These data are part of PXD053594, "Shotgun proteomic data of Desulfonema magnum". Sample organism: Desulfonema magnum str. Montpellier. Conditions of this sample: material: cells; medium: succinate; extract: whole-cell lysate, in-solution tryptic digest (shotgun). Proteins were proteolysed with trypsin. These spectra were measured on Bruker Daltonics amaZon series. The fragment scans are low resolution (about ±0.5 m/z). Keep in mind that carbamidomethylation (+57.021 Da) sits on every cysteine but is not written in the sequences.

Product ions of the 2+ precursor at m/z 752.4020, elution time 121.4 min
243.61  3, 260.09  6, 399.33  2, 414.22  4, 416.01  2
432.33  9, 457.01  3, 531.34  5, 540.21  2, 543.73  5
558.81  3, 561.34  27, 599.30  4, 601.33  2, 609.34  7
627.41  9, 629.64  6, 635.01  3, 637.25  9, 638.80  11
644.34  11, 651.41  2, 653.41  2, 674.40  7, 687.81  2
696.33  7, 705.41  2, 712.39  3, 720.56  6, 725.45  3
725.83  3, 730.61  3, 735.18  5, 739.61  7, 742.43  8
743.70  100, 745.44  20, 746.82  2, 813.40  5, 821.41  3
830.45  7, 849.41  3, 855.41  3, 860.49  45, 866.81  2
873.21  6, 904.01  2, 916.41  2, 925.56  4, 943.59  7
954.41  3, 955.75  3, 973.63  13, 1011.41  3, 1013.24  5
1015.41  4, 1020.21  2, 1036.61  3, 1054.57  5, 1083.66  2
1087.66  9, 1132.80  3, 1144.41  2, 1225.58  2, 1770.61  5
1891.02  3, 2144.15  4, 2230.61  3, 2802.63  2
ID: LDTSNIDAIEATLK
ID confidence: firm, 99%
Modified residues: none
Formula: C64H110N16O25
Mass error: +4.4 ppm
Bonds covered: 10 of 13
Source protein: Pterin-binding domain-containing protein (dnm_013350, A0A975BHW6)
Peptide ends: one end was not made by the enzyme
Annotated peaks: 743.70 precursor-H2O^2+, 860.49 y8, 561.34 y5, 745.44 y7, 973.63 y9, 638.80 y12^2+, 644.34 b6, 432.33 y4, 627.41 b6-NH3, 1087.66 y10, 742.43 b7-NH3, 674.40 y6, 943.59 b9, 696.33 y13^2+, 830.45 b8, 260.09 y2, 1054.57 b10-H2O, 813.40 b8-NH3, 531.34 b5, 925.56 b9-H2O, 414.22 y4-H2O, 399.33 b4-H2O